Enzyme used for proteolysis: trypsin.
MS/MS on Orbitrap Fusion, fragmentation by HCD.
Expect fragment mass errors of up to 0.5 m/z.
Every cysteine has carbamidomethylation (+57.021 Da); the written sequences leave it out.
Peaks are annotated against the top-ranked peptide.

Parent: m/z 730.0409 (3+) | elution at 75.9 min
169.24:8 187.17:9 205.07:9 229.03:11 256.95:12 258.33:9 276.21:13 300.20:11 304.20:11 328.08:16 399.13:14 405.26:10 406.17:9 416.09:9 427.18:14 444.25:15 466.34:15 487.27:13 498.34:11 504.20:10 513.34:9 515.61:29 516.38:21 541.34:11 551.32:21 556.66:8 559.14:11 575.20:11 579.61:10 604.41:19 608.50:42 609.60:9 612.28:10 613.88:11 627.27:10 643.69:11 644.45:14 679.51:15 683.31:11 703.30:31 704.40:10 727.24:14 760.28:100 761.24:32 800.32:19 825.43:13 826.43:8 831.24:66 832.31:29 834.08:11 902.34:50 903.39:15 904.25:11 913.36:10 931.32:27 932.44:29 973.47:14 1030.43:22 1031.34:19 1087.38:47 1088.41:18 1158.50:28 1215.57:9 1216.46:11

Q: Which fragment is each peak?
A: 504.20 y4, 575.20 y5, 703.30 y7, 760.28 y8, 831.24 y9, 416.09 y9 2+, 902.34 y10, 973.47 y11, 1087.38 y13, 205.07 b2, 304.20 b3, 800.32 b9, 931.32 b10, 551.32 b12 2+, 1215.57 b14, 608.50 b14 2+, 643.69 b15 2+, 679.51 b16 2+, 913.36 b10-H2O, 579.61 y14 2+ or b13 2+, 1030.43 y12 or b11, 1158.50 y14 or b13, 704.40 y7 iso1, 761.24 y8 iso1, 832.31 y9 iso1, 1088.41 y13 iso1

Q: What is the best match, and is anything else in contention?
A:
1. FGVSAAAPVMVAGGAAAGGAAVEEK 0.99